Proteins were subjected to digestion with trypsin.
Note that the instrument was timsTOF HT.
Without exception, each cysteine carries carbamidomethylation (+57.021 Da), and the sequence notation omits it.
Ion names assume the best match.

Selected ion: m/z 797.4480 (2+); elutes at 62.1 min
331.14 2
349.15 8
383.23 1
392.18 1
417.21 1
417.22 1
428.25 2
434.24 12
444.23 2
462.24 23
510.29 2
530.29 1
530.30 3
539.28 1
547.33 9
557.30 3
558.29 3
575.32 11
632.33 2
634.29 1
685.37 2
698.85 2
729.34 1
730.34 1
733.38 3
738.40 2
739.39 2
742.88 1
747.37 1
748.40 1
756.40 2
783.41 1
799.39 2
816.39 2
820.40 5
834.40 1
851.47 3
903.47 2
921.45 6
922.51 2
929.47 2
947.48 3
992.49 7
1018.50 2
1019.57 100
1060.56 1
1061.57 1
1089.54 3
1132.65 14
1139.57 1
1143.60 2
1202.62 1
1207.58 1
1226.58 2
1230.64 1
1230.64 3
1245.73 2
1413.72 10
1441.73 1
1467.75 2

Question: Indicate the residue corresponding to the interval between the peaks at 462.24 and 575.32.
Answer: gap=113.08; residue=leucine or isoleucine (L/I); residue mass=113.08

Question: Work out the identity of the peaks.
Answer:
y6 738.40
y7 +L 851.47
y8 +A 922.51
y9++ +P 510.29
y10 +I 1132.65
y11 +I 1245.73
b3 +FSN 349.15
b4 +I 462.24
b5 +I 575.32
b9 1019.57
b3-H2O 331.14
b4-H2O 444.23
b5-H2O 557.30
b5-NH3 558.29
a4 434.24
a5 547.33
SNII internal 428.25

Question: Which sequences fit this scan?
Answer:
- FSNIIPALYGFVPR (very strong)
Looks chimeric with: IYDANGLSLLTSFATSTDVAEAK [z=3] - b3 392.18, y6 632.33, y7 733.38, b7 747.37, y8 820.40, b8 834.40, y9 921.45, b9 947.48, y10 992.49, y12 1226.58